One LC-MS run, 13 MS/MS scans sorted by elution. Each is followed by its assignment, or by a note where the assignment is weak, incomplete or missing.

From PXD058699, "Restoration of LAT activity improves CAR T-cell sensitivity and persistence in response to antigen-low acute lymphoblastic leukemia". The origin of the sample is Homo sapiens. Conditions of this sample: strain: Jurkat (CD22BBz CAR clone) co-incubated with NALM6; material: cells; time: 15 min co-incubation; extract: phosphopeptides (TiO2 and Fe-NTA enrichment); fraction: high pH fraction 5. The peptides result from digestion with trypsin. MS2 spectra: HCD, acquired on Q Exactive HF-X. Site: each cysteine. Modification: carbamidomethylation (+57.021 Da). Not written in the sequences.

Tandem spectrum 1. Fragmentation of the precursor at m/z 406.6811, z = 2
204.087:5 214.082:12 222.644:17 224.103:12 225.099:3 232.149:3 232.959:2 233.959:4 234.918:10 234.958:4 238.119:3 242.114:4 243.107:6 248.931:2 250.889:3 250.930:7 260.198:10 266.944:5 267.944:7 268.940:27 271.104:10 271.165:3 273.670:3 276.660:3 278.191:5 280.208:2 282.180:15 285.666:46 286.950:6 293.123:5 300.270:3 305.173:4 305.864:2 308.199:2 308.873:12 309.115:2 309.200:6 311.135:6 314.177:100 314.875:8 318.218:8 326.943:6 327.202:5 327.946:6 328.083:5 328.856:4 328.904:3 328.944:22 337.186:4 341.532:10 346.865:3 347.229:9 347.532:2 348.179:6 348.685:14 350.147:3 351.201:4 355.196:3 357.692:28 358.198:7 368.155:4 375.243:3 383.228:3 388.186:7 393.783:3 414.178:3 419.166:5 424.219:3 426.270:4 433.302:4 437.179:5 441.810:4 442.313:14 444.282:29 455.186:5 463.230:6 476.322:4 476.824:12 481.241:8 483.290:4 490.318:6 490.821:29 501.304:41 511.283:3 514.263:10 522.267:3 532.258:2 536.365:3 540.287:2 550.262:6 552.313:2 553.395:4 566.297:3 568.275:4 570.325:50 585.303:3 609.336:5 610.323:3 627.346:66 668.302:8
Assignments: y2 +LK = 260.198; y3 +S = 347.229; y4 +P = 444.282; y4++ = 222.644; y5 +G = 501.304; y6 +S[Phospho] = 668.302; y4-H2O = 426.270; y5-H2O = 483.290; y6-H3PO4 = 570.325; y6-H3PO4++ = 285.666; y7-H3PO4 = 627.346; y7-H3PO4++ = 314.177; b3-H3PO4 = 214.082; b4-H3PO4 = 271.104; b5-H3PO4 = 368.155; b6-H3PO4 = 455.186; b7-H3PO4 = 568.275; precursor-H3PO4++ = 357.692; GPS-H2O internal = 224.103; GPS internal = 242.114; GPSL internal = 355.196
Putative peptide: SGS[Phospho]GPSLK (confidence 0.99)

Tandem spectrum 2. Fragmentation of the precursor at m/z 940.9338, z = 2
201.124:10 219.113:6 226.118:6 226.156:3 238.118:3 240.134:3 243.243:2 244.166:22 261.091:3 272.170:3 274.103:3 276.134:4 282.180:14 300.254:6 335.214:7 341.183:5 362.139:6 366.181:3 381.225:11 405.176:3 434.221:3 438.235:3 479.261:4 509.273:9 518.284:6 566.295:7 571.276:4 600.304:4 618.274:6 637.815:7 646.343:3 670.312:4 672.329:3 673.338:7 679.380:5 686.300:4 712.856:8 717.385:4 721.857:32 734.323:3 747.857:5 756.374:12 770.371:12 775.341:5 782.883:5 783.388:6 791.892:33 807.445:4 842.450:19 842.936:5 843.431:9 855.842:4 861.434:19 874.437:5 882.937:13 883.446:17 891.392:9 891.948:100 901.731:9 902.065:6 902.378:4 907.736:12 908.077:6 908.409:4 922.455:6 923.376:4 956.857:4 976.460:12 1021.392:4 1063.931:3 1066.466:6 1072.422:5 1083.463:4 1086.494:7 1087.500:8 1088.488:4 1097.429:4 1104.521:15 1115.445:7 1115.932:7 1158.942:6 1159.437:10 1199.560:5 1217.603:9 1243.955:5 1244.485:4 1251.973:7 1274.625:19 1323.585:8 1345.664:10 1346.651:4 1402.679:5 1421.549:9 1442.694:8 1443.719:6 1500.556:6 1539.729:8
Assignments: y2 +PK = 244.166; y3 +H = 381.225; y4 +H = 518.284; y5 +Q = 646.343; y6 +A = 717.385; y8 +GS = 861.434; y9 +D = 976.460; y10 +Q = 1104.521; y11 +L = 1217.603; y12 +G = 1274.625; y12++ = 637.815; y13 +A = 1345.664; y13++ = 673.338; y14++ +P = 721.857; b2 +SL = 201.124; y2-H2O = 226.156; y8-H2O = 843.431; y10-NH3 = 1087.500; y11-H2O++ = 600.304; y14-H2O++ = 712.856; y15-H3PO4++ = 756.374; y16-H3PO4++ = 791.892; b4-H3PO4 = 341.183; b5-H3PO4 = 438.235; b6-H3PO4 = 509.273; b7-H3PO4 = 566.295; b8-H3PO4 = 679.380; b10-H3PO4 = 922.455; b15-H3PO4 = 1402.679; b16-H3PO4 = 1539.729; b16-H3PO4++ = 770.371; precursor-H3PO4++ = 891.948; PAG internal = 226.118
Putative peptide: SLAS[Phospho]PAGLQDGSAQHHPK (confidence 0.99)

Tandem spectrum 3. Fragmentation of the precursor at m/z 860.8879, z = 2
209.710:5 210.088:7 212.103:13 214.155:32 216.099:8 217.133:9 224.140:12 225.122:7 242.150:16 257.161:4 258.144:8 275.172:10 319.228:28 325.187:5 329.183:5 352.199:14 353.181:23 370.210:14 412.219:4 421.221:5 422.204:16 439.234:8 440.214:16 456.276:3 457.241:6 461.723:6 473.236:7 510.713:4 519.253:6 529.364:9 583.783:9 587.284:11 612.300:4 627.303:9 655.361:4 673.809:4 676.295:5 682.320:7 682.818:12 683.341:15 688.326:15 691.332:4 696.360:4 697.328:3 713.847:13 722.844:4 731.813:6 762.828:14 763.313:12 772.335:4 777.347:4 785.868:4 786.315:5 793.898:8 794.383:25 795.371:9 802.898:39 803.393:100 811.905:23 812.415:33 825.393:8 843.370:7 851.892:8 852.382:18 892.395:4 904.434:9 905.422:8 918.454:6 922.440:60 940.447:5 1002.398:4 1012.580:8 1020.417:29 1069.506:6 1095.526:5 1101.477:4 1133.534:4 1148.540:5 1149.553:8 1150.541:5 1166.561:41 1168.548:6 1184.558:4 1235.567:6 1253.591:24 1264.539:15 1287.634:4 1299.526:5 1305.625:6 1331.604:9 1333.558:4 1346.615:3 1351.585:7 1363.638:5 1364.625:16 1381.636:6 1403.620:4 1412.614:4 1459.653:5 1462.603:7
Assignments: y2 +QK = 275.172; y8 = 1020.417; y8++ = 510.713; y10 +PF = 1264.539; y11++ +S = 676.295; b2 +QI = 242.150; b3 +Q = 370.210; b4 +S = 457.241; y2-H2O = 257.161; y2-NH3 = 258.144; y4-H3PO4 = 473.236; y5-H3PO4 = 587.284; y6-H3PO4 = 688.326; y7-H3PO4 = 825.393; y8-H3PO4 = 922.440; y8-H2O = 1002.398; y8-H3PO4++ = 461.723; y9-H3PO4 = 1069.506; y10-H3PO4 = 1166.561; y10-H3PO4++ = 583.783; y11-H3PO4 = 1253.591; y11-H2O = 1333.558; y11-H3PO4++ = 627.303; y12-NH3 = 1462.603; y12-H3PO4++ = 691.332; b2-H2O = 224.140; b2-NH3 = 225.122; b3-H2O = 352.199; b3-NH3 = 353.181; b4-H2O = 439.234; b4-NH3 = 440.214; b8-NH3 = 918.454; b10-NH3 = 1133.534; a2 = 214.155; precursor-H3PO4++ = 811.905; precursor-H2O++ = 851.892; precursor-NH3++ = 852.382; QS internal = 216.099; IQS internal = 329.183
Putative peptide: QIQSPFPHTNS[Phospho]EQK (confidence 0.98)

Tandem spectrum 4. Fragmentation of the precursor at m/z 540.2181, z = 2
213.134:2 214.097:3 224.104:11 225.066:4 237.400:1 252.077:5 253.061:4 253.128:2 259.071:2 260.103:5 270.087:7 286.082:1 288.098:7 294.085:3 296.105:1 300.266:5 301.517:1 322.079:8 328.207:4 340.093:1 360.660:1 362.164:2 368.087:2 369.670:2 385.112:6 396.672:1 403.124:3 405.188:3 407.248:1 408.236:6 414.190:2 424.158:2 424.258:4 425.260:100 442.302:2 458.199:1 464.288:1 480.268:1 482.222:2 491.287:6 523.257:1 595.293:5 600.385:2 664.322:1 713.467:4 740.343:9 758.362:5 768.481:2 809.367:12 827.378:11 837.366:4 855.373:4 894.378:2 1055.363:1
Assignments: y5 = 740.343; b3 +TAS[Phospho] = 340.093; y5-NH3++ = 362.164; y6-H3PO4 = 809.367; y6-H3PO4++ = 405.188; b3-H2O = 322.079
Putative peptide: TAS[Phospho]S[Phospho]REIR (confidence 0.55) or T[Phospho]ASS[Phospho]REIR (confidence 0.20) or T[Phospho]AS[Phospho]SREIR (confidence 0.05) or anything else (confidence 0.20)
Localization is not certain.

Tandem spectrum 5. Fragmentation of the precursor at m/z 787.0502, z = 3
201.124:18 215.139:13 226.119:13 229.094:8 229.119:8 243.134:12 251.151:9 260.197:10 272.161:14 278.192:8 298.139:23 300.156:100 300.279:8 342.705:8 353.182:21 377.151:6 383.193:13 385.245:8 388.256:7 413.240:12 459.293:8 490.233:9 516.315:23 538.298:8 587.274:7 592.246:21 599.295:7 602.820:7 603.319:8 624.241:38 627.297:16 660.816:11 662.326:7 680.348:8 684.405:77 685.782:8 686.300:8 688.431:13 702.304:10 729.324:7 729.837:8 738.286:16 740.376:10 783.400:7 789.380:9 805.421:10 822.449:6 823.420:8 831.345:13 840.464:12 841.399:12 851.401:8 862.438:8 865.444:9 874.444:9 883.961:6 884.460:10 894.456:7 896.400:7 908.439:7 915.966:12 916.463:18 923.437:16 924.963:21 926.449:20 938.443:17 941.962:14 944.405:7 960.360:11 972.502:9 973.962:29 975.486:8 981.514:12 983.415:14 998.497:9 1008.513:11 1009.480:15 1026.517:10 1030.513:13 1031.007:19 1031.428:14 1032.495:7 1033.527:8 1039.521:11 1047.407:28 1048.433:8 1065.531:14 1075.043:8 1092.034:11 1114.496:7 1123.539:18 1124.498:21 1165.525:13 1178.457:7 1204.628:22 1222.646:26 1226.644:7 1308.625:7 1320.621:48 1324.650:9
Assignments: y2 +IK = 260.197; y3 +Q = 388.256; y4 +A = 459.293; y5 +G = 516.315; y7 +PA = 684.405; y7++ = 342.705; y8 +S[Phospho] = 851.401; y9 +S = 938.443; y11 +AD = 1124.498; y13 +PV = 1320.621; y13++ = 660.816; y17++ = 923.437; y18++ +T = 973.962; y19++ +L = 1030.513; y21++ +GE = 1123.539; b3 +LGE = 300.156; b4 +L = 413.240; b7 +TM[Oxidation]Q = 789.380; b9 +LH = 1039.521; y9-H3PO4 = 840.464; y11-H3PO4 = 1026.517; y13-H3PO4 = 1222.646; y14-H3PO4++ = 680.348; y16-NH3++ = 841.399; y17-H3PO4++ = 874.444; y18-H3PO4++ = 924.963; y18-CH4SO++ = 941.962; y19-H3PO4++ = 981.514; y19-CH4SO++ = 998.497; b8-H2O = 884.460; a3 = 272.161; a4 = 385.245; LT internal = 215.139; PAG internal = 226.119; EL internal = 243.134; LH internal = 251.151; TM[Oxidation]Q internal = 377.151; PVAD internal = 383.193; LTM[Oxidation]Q internal = 490.233; PAGAQI internal = 538.298; y19++ isotope = 1031.007
Putative peptide: LGELTM[Oxidation]QLHPVADSS[Phospho]PAGAQIK (confidence 0.90) or LGELTM[Oxidation]QLHPVADS[Phospho]SPAGAQIK (confidence 0.10)
Localization is not certain.

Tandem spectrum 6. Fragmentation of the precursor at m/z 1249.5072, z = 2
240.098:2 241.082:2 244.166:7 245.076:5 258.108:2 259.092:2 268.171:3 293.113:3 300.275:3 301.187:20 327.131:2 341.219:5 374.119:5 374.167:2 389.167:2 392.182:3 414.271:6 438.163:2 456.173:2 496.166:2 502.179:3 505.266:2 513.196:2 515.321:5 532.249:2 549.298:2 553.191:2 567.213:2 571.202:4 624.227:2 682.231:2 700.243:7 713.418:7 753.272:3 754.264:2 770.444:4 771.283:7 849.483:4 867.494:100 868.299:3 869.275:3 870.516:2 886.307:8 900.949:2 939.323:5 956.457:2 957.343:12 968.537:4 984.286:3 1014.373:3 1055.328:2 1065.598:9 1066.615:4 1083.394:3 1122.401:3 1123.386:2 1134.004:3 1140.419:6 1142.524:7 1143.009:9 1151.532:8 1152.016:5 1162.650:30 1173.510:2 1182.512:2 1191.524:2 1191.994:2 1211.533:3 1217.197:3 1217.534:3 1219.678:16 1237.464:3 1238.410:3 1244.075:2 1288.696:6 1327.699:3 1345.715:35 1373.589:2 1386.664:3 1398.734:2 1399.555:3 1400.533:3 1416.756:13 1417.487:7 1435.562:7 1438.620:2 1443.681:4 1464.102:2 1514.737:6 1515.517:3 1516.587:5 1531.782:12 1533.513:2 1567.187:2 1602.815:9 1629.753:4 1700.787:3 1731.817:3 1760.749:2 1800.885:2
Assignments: y2 +PK = 244.166; y3 +G = 301.187; y4 +L = 414.271; y5 +T = 515.321; y7 +PT = 713.418; y8 +G = 770.444; y9 +P = 867.494; y10 +T = 968.537; y11 +P = 1065.598; y12 +P = 1162.650; y13 +G = 1219.678; y14 +S[Phospho] = 1386.664; y15 +G = 1443.681; y16 +A = 1514.737; y17 +D = 1629.753; y18 +A = 1700.787; y23++ = 1191.994; b2 +DE = 245.076; b3 +E = 374.119; b4 +Q = 502.179; b8 = 984.286; b9 +A = 1055.328; y9-H2O = 849.483; y14-H3PO4 = 1288.696; y15-H3PO4 = 1345.715; y16-H3PO4 = 1416.756; y17-H3PO4 = 1531.782; y18-H3PO4 = 1602.815; y23-H3PO4++ = 1143.009; b5-H3PO4 = 571.202; b6-H3PO4 = 700.243; b7-H3PO4 = 771.283; b8-H3PO4 = 886.307; b9-H3PO4 = 957.343; b10-H3PO4 = 1014.373; EQ-H2O internal = 240.098; EE-H2O internal = 241.082; EQ internal = 258.108; EE internal = 259.092
Putative peptide: DEEQS[Phospho]EADAGS[Phospho]GPPTPGPTTLGPK (confidence 0.99)

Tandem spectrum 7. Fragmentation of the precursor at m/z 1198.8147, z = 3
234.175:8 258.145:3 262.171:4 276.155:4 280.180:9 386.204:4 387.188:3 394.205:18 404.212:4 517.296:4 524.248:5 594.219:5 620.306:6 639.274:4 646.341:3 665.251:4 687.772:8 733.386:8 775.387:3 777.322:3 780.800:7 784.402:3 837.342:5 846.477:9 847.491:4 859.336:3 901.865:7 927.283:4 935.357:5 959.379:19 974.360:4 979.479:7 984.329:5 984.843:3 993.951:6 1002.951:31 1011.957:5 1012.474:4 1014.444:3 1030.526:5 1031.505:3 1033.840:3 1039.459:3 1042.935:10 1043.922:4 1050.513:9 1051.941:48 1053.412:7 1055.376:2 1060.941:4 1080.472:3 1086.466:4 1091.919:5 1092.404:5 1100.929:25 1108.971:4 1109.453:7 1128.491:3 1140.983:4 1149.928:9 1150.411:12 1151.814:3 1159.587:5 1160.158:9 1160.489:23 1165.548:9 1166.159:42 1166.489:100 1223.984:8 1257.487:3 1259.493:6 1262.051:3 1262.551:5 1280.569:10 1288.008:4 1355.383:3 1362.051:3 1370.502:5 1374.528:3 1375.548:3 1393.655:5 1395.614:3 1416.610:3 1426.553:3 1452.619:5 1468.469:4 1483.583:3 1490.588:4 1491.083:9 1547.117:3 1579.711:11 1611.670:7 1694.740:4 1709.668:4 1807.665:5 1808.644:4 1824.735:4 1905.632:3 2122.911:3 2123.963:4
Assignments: y2 +EK = 276.155; y3 +Q = 404.212; y4 +I = 517.296; y5 +E = 646.341; y6 +E = 775.387; y8 +GF = 979.479; y9 +A = 1050.513; y10 +D = 1165.548; y11 +D = 1280.569; y12 +I = 1393.655; y14 +GE = 1579.711; y15 +D = 1694.740; y19 = 2122.911; y22++ +RED = 1262.051; y25++ +GHD = 1416.610; y2-H2O = 258.145; y3-H2O = 386.204; y3-NH3 = 387.188; y11-H2O = 1262.551; b5-H3PO4 = 594.219; b6-H3PO4 = 665.251; b8-H3PO4 = 859.336; b9-H3PO4 = 974.360; b11-H3PO4 = 1259.493; b12-H3PO4 = 1374.528; b12-H3PO4++ = 687.772; b14-H3PO4++ = 780.800; b15-H3PO4++ = 837.342; b16-H3PO4++ = 901.865; b17-H3PO4++ = 959.379; b19-H2O++ = 1092.404; b20-H3PO4++ = 1108.971; b22-H3PO4++ = 1223.984; b24-H3PO4++ = 1288.008; b27-H3PO4++ = 1490.588; b28-H3PO4++ = 1547.117; precursor-H3PO4+++ = 1166.159; precursor-H3PO4+++ isotope = 1166.489; b27-H3PO4++ isotope = 1491.083
Putative peptide: [Acetyl]-TDS[Phospho]EHAGHDREDGELEDGEIDDAGFEEIQEK (confidence 0.65) or [Acetyl]-T[Phospho]DSEHAGHDREDGELEDGEIDDAGFEEIQEK (confidence 0.35)
Localization is not certain.

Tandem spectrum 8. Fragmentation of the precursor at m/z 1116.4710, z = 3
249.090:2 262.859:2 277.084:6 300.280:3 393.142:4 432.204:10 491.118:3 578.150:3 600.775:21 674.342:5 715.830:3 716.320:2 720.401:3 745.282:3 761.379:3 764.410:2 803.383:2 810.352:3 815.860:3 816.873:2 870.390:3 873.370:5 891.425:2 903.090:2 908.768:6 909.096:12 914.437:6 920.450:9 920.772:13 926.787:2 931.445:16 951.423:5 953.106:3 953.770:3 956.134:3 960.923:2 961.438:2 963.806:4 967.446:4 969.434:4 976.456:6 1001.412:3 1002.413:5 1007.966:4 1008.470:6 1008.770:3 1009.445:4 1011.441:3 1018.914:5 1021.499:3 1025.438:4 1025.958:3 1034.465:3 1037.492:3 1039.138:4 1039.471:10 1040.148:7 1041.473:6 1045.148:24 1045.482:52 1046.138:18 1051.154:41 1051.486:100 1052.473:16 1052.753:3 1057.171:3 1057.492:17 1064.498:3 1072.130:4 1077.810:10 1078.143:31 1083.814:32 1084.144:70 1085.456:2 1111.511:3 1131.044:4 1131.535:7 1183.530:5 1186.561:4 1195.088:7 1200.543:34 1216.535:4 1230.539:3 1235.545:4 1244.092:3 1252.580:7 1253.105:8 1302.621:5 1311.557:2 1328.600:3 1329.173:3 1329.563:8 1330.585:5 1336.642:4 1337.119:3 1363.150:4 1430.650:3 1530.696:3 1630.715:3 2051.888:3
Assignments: y3 +PCR = 432.204; y5 +NK = 674.342; y6 +E = 803.383; y7 +Q = 931.445; y10 +PGD = 1200.543; y10++ = 600.775; y12 +TE = 1430.650; y12++ = 715.830; y14 +EA = 1630.715; y14++ = 815.860; y15++ +D = 873.370; y16++ +R = 951.423; y17++ +L = 1007.966; y18++ +V = 1057.492; y19++ +F = 1131.044; y20++ +K = 1195.088; y21++ +D = 1252.580; b4 = 491.118; b5 +S = 578.150; y10-NH3 = 1183.530; y11-H2O = 1311.557; y20-NH3++ = 1186.561; y21-NH3++ = 1244.092; y23-H3PO4++ = 1336.642; b4-H3PO4 = 393.142; b14-H3PO4++ = 810.352; b17-H3PO4++ = 960.923; b17-NH3++ = 1001.412; b18-H3PO4++ = 1025.438; precursor-H3PO4+++ = 1083.814; y17++ isotope = 1008.470; precursor-H3PO4+++ isotope = 1084.144
Putative peptide: [Gln->pyro-Glu]-QPS[Phospho]DSS[Phospho]VDKFVLRDEATEPGDQENKPCR (confidence 0.90) or [Gln->pyro-Glu]-QPSDS[Phospho]S[Phospho]VDKFVLRDEATEPGDQENKPCR (confidence 0.05)
Localization is not certain.

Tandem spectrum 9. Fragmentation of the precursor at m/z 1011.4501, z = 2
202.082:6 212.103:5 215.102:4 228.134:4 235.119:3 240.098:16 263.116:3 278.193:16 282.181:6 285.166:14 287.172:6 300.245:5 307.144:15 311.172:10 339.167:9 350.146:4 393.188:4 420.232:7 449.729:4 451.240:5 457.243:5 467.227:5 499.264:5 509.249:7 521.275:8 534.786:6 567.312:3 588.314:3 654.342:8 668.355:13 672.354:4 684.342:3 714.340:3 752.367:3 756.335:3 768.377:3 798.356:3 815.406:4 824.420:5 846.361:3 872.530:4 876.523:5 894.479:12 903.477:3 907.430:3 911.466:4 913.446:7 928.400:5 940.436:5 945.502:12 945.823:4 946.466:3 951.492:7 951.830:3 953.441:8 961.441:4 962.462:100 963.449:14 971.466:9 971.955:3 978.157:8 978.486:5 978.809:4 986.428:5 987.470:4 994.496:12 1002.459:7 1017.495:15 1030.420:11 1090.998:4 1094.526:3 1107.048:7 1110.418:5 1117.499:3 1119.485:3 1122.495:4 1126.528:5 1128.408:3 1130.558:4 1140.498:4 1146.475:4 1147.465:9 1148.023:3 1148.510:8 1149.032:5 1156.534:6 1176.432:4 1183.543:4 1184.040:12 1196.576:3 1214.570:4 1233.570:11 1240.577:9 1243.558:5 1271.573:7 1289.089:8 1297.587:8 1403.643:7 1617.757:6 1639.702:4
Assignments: y2 +CK = 307.144; y3 +L = 420.232; y4 +T = 521.275; y5 +Y = 684.342; y7 +PL = 894.479; b2 +RQ = 285.166; b9 = 1128.408; b4-H3PO4 = 451.240; b7-H3PO4 = 798.356; b9-H2O = 1110.418; b11-H3PO4 = 1240.577; b12-H3PO4 = 1403.643; b14-H3PO4 = 1617.757; precursor-H3PO4++ = 962.462; precursor-H2O++ = 1002.459
Putative peptide: RQPS[Phospho]MSETMPLYTLCK (confidence 0.65) or RQPSMS[Phospho]ETMPLYTLCK (confidence 0.30) or RQPSMSET[Phospho]MPLYTLCK (confidence 0.05)
Localization is not certain.

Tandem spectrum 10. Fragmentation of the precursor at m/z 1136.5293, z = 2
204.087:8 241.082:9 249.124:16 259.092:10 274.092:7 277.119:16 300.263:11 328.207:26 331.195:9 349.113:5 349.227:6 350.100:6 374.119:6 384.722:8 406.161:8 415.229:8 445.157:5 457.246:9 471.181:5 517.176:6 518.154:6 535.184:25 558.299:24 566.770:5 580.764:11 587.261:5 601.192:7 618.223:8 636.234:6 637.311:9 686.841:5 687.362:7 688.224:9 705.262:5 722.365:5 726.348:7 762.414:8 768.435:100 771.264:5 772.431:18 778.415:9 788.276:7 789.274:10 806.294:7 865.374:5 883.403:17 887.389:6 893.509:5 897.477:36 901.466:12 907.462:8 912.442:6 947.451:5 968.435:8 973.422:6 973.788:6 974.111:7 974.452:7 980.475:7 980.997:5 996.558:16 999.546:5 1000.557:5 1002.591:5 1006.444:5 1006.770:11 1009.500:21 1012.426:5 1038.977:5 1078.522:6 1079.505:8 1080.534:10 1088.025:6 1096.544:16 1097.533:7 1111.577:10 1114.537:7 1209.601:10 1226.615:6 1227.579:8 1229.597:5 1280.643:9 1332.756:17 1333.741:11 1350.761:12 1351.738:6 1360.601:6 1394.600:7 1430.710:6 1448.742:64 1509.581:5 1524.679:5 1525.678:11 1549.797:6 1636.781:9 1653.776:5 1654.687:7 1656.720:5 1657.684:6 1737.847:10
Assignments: y3 +PSK = 331.195; y6 +LTT[Phospho] = 726.348; y8 +SV = 912.442; y9 +P = 1009.500; y10 +S = 1096.544; y11 +L = 1209.601; y12 +A = 1280.643; y14 +PA = 1448.742; y15 +T = 1549.797; y17 +TS = 1737.847; b3 +DSM[Oxidation] = 350.100; b5 +NA = 535.184; b6 +T = 636.234; b14 = 1360.601; y10-H2O = 1078.522; y10-NH3 = 1079.505; y14-H3PO4 = 1350.761; y14-H2O = 1430.710; b5-CH4SO = 471.181; b5-H2O = 517.176; b5-NH3 = 518.154; b6-H2O = 618.223; b7-H2O = 705.262; b8-H2O = 806.294
Putative peptide: DSM[Oxidation]NATSTPAALSPSVLTT[Phospho]PSK (confidence 0.75) or DSM[Oxidation]NATSTPAALSPSVLT[Phospho]TPSK (confidence 0.20)
Localization is not certain.

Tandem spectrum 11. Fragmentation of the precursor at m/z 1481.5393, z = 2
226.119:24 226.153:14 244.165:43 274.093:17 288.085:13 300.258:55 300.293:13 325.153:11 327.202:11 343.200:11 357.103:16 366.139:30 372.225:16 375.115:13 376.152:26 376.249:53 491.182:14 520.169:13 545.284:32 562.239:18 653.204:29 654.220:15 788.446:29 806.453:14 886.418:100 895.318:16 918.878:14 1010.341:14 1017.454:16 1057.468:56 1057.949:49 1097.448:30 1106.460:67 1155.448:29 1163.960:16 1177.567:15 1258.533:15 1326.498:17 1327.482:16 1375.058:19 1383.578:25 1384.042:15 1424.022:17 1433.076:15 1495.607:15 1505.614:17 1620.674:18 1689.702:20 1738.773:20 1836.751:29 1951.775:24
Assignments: y2 +PK = 244.165; y4 +HT[Phospho] = 562.239; y7 +PQV = 886.418; y8 +M = 1017.454; y12 = 1505.614; y13 +D = 1620.674; y18++ = 1155.448; y23++ = 1424.022; b3 +DGD = 288.085; b4 +S = 375.115; b6 +YD = 653.204; y2-H2O = 226.153; y3-H3PO4 = 327.202; y7-H3PO4 = 788.446; y10-H3PO4 = 1177.567; y10-NH3 = 1258.533; y14-H3PO4 = 1689.702; y15-H3PO4 = 1836.751; y15-H3PO4++ = 918.878; y16-H3PO4 = 1951.775; y18-H3PO4++ = 1106.460; y19-H3PO4++ = 1163.960; b4-H2O = 357.103; b5-H2O = 520.169; b8-H2O = 895.318; b9-H2O = 1010.341; PQ internal = 226.119; YDP internal = 376.152
Putative peptide: DGDSYDPYDFS[Phospho]DTEEEMPQVHT[Phospho]PK (confidence 0.95)

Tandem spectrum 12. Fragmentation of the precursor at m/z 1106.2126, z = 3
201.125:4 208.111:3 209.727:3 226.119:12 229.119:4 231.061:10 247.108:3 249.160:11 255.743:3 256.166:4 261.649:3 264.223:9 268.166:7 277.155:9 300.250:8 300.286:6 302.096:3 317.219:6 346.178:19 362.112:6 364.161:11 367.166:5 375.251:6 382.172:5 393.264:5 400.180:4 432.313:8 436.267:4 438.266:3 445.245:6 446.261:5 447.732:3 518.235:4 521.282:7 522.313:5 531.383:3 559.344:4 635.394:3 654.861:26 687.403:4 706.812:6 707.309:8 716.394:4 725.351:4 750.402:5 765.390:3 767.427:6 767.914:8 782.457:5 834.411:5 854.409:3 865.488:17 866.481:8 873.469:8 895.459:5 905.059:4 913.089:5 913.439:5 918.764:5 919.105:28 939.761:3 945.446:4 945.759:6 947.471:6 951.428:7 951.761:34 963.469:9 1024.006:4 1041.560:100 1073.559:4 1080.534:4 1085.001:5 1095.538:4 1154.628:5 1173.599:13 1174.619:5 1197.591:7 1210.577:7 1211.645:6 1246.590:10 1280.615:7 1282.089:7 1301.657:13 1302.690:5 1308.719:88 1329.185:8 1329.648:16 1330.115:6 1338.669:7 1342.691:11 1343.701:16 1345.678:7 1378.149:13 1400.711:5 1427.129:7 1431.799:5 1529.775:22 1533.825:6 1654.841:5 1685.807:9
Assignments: y3 +GLK = 317.219; y4 +E = 446.261; y5 +L = 559.344; y6 +Q = 687.403; y8 +GE = 873.469; y10 +PA = 1041.560; y10++ = 521.282; y11 +L = 1154.628; y12 +G = 1211.645; y13 +P = 1308.719; y13++ = 654.861; y15 +PQ = 1533.825; y15++ = 767.427; b9 = 963.469; b11 +PI = 1173.599; b12 +Q = 1301.657; b13 +V = 1400.711; b14 +E = 1529.775; b14++ = 765.390; b5-H3PO4 = 382.172; b9-H3PO4 = 865.488; b9-H2O = 945.446; b14-H3PO4 = 1431.799; b14-H3PO4++ = 716.394; b16-H3PO4 = 1685.807; precursor-H3PO4+++ = 1073.559; VE-CO internal = 201.125; PQ internal = 226.119; VE internal = 229.119; PGL internal = 268.166
Putative peptide: S[Phospho]PSAGILRTPIQVESS[Phospho]PQPGLPAGEQLEGLK (confidence 0.60) or SPSAGILRT[Phospho]PIQVESS[Phospho]PQPGLPAGEQLEGLK (confidence 0.15) or S[Phospho]PSAGILRTPIQVES[Phospho]SPQPGLPAGEQLEGLK (confidence 0.10) or SPS[Phospho]AGILRTPIQVESS[Phospho]PQPGLPAGEQLEGLK (confidence 0.10)
Localization is not certain.

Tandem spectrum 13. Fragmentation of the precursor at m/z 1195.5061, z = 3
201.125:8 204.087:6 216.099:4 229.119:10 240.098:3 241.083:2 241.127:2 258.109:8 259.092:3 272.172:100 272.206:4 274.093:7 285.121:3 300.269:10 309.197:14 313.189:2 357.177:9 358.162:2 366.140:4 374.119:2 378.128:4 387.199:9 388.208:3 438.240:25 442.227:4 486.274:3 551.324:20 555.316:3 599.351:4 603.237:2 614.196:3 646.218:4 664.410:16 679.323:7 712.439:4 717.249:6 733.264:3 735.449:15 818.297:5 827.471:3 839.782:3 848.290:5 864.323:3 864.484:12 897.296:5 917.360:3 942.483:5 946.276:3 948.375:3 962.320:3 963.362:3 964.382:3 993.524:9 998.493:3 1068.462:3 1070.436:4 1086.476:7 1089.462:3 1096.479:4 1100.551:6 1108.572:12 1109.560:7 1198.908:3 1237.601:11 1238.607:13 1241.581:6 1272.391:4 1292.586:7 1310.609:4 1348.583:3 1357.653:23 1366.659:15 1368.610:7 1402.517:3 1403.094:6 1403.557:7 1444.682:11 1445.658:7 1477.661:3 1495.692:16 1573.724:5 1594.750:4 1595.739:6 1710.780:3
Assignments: y2 +PR = 272.172; y3 +D = 387.199; y4 +V = 486.274; y5 +L = 599.351; y6 +L = 712.439; y7 +D = 827.471; y8 +D = 942.483; y10 +SA = 1100.551; y12 +PC = 1357.653; y12++ = 679.323; y13 +S = 1444.682; y14 +E = 1573.724; b2 +SQ = 216.099; b3-H3PO4 = 285.121; b10-H3PO4 = 1096.479; b12-H3PO4 = 1310.609; PCSADD internal = 646.218
Putative peptide: SQS[Phospho]VS[Phospho]PTSFLTISNEGSEESPCSADDLLVDPR (confidence 0.20) or SQSVS[Phospho]PTS[Phospho]FLTISNEGSEESPCSADDLLVDPR (confidence 0.20) or SQSVS[Phospho]PTSFLT[Phospho]ISNEGSEESPCSADDLLVDPR (confidence 0.05) or SQSVS[Phospho]PT[Phospho]SFLTISNEGSEESPCSADDLLVDPR (confidence 0.05) or anything else (confidence 0.50)
Localization is not certain.